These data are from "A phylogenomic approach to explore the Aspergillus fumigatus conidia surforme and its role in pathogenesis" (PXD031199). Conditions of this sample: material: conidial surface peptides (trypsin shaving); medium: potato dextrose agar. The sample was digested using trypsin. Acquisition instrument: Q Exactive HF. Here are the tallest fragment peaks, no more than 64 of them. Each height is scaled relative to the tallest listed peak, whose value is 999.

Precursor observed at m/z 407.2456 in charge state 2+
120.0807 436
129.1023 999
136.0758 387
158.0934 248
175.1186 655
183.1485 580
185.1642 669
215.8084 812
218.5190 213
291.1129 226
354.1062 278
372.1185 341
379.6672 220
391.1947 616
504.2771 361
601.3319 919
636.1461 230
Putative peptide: VIPISER
Confidence: 98%
Elemental formula: C36H64N10O11; Error: +1.3 ppm; Neutral mass: 812.477 Da; Residues the ladder does not order: V1-I2, S5-E6
Fragment matches: 175.12 [y1 +R]; 391.19 [y3 +SE]; 504.28 [y4 +I]; 601.33 [y5 +P]; 158.09 [y1-NH3]; 185.16 [a2]